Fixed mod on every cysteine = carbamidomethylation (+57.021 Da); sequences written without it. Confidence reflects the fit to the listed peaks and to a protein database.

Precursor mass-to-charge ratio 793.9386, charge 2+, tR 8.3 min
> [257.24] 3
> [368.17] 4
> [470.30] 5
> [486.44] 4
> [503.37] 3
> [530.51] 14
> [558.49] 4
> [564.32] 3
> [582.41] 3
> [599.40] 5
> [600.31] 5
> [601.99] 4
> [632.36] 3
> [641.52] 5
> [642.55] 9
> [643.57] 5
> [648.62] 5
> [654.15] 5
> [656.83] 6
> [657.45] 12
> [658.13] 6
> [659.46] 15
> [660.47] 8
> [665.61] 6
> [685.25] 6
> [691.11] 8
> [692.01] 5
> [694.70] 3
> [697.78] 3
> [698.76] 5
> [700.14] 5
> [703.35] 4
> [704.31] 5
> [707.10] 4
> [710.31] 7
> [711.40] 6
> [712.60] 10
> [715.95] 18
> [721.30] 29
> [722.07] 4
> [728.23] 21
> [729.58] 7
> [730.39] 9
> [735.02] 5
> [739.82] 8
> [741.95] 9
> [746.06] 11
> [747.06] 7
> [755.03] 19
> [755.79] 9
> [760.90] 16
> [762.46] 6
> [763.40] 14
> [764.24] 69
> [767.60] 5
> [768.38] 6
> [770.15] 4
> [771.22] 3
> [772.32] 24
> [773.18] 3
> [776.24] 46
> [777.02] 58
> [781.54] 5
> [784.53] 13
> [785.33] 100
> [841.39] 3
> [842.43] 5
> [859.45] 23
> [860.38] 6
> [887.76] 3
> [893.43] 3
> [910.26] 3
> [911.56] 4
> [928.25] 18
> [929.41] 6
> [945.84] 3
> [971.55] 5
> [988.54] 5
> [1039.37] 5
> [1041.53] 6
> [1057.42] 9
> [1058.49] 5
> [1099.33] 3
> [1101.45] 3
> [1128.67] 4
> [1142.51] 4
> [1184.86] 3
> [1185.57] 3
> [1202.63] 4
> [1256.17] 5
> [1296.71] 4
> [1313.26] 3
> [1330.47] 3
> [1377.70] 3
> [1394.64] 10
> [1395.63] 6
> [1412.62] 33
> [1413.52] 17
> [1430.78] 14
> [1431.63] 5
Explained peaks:
* 785.33 = parent-H2O++
* 1412.62 = b12
* 859.45 = y7
* 728.23 = b6
* 928.25 = b8
* 1413.52 = b12 iso1
* 659.46 = y5
* 530.51 = y4
* 1394.64 = b12-H2O
* 1057.42 = b9
* 660.47 = y5 iso1
* 710.31 = b6-H2O
* 860.38 = y7 iso1
* 929.41 = b8 iso1
* 988.54 = y8
* 1058.49 = b9 iso1
* 842.43 = y7-NH3
* 599.40 = b5
* 1039.37 = b9-H2O
* 368.17 = b3-NH3
* 1128.67 = b10
* 1202.63 = y10
* 1185.57 = y10-NH3
* 841.39 = y7-H2O
* 1101.45 = y9
* 257.24 = b2
Sequence: KQQTLEAEEAKRR, near certain, 99%
Theoretical neutral mass: 1585.8536 Da
Precursor error: +5.7 ppm
Matched intensity: 34%
Bonds covered: 9 of 12
Species: Homo sapiens
Precursor neutral mass: 1585.863 Da

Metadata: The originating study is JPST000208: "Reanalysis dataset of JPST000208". Origin (species): Homo sapiens. The sample: material: cultured cells; health: colorectal cancer; mixed cell lines: SW480 (non-metastatic) and SW620 (metastatic). The digestion used trypsin. The peptides were measured on LTQ Orbitrap Velos. Low-resolution MS/MS; allow 0.5 m/z on fragment masses.